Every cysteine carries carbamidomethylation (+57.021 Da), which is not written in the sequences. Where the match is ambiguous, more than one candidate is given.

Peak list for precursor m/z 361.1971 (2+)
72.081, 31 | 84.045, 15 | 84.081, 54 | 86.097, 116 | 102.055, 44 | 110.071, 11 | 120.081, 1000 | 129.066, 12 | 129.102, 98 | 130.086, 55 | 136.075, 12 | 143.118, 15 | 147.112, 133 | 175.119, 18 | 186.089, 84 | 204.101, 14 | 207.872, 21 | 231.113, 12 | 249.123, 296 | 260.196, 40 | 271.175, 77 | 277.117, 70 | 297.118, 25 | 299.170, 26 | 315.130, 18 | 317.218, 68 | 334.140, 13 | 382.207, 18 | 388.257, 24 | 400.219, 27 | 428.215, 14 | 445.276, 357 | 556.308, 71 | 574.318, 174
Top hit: FEGAGLK
Chance of being right: 99%
Modifications: none; Elemental formula: C33H52N8O10; Bonds covered: 6 of 6; Precursor neutral mass: 720.380 Da
Annotated peaks:
84.045 → imm. E-H2O
84.081 → imm. K-NH3
86.097 → imm. L/I
102.055 → imm. E
120.081 → imm. F
129.066 → internal GA
129.102 → y1-H2O
130.086 → y1-NH3
147.112 → y1
249.123 → a2
260.196 → y2
277.117 → b2
299.170 → internal GAGL
315.130 → internal EGAG
317.218 → y3
334.140 → b3
388.257 → y4
445.276 → y5
556.308 → y6-H2O
574.318 → y6

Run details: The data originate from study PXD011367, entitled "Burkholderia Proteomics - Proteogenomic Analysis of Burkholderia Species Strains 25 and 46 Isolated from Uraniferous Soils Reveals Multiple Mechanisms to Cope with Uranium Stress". The sample was prepared from Burkholderia sp. H5.7(2011). Experimental condition: strain: SRS-46; genome: SAMN08567954; material: cells; treatment: untreated (no uranium); dose: 0 µM uranium; time: 1 day; medium: 4 M medium with 0.04% yeast extract. Proteins were subjected to digestion with trypsin. Instrument: Q Exactive.